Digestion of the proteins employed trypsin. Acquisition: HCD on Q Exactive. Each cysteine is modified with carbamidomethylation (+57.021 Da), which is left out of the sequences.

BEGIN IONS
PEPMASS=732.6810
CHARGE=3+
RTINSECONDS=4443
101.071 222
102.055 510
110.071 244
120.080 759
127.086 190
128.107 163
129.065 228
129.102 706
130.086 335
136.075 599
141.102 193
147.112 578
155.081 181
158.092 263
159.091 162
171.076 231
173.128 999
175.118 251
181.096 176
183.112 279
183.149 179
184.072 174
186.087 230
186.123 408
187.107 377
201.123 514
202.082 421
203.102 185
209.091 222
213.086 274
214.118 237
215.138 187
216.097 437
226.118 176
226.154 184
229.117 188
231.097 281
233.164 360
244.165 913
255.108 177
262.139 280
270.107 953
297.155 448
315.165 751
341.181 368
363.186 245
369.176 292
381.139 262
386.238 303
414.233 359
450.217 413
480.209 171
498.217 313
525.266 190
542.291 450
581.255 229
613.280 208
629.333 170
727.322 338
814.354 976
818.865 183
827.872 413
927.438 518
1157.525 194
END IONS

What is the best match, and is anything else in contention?
#1 VTNVQPGDVETEISNYSTDK: high, 99%

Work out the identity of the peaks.
101.071 imm Q
102.055 imm E
127.086 int. PG-CO
129.102 y1-H2O
130.086 y1-NH3
136.075 imm Y
147.112 y1
155.081 int. PG
173.128 a2
183.112 b2-H2O
184.072 int. SN-H2O
186.123 int. NV-CO
201.123 b2
202.082 int. SN
203.102 int. ET-CO
213.086 int. ET-H2O
214.118 int. NV
216.097 int. TN
226.118 int. QP
229.117 int. VE
231.097 int. ET
262.139 y2
270.107 int. PGD
297.155 b3-H2O
315.165 b3
363.186 y3
369.176 int. PGDV
386.238 a4
414.233 b4
450.217 y4
498.217 int. PGDVE
525.266 b5-NH3
542.291 b5
613.280 y5
727.322 y6
814.354 y7
818.865 y15-H2O 2+
827.872 y15 2+
927.438 y8
1157.525 y10

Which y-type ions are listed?
y1, y2, y3, y4, y5, y6, y7, y8, y10 and y15.

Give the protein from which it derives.
Fatty acid synthase (Bm2014, A0A4E9F532), residues 1170 to 1189.